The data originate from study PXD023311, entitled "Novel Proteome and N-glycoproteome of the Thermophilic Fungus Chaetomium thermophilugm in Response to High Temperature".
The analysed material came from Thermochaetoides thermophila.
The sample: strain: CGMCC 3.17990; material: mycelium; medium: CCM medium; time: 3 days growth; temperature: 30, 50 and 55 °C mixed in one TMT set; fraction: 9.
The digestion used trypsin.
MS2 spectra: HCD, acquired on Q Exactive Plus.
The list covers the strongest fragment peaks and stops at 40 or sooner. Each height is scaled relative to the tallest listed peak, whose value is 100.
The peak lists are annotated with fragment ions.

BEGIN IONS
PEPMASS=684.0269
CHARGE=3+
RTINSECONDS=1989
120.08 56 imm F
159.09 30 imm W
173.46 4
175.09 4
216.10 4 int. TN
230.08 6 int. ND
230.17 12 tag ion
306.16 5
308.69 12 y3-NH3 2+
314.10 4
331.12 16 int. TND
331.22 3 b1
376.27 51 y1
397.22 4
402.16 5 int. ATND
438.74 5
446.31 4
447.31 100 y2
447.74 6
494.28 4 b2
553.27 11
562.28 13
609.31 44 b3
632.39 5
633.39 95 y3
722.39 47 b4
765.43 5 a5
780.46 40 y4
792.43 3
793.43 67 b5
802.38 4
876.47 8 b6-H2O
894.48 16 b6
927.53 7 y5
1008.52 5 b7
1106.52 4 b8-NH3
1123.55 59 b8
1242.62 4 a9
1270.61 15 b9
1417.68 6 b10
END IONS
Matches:
  [+229.1629]-TYDLATNDFFWAK[+229.1629]: near certain
Modified residues: a TMT 6/10/11-plex tag on the N-terminus and a TMT 6/10/11-plex tag on K13
Molecular formula: C92[13C]8H142N18[15N]2O26
Calculated mass: 2049.0613 Da
Mass error: -1.2 ppm
Share of listed intensity explained: 91%
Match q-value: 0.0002
Source protein: Uncharacterized protein (CTHT_0062650, G0SE67)
Residues: 323-335
Measured neutral mass: 2049.059 Da